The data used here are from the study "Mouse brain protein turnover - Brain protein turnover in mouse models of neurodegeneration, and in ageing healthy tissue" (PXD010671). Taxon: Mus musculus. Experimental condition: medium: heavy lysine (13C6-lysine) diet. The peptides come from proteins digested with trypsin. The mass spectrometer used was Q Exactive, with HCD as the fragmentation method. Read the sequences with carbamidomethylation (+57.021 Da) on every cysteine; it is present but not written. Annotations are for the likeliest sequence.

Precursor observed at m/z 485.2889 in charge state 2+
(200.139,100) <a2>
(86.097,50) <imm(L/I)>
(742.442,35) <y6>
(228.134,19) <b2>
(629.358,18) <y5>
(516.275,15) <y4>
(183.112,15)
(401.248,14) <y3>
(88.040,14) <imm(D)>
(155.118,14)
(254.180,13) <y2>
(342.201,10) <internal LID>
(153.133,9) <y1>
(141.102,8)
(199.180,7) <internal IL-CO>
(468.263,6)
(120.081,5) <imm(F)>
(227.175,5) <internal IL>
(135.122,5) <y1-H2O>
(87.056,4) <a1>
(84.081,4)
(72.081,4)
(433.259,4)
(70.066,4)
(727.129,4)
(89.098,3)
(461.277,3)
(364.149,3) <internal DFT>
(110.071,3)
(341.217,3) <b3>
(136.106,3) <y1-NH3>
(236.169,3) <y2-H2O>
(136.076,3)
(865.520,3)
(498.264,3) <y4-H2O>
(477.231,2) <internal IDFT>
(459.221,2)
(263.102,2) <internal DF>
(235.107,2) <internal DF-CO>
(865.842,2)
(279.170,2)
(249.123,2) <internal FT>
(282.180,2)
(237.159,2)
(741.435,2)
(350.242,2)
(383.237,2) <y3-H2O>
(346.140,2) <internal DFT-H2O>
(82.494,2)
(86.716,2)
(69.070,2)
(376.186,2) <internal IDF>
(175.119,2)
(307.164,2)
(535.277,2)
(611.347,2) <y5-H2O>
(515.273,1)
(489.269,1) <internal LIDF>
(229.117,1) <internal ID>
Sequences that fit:
  NILIDFTK[+6.0201]	near certain
PTMs: a heavy SILAC label on K8
Molecular formula: C39[13C]6H74N10O13
Theoretical neutral mass: 968.5638 Da
Error: -0.6 ppm
Share of listed intensity explained: 78%
Measured neutral mass: 968.563 Da
Order taken from the database: N1-I2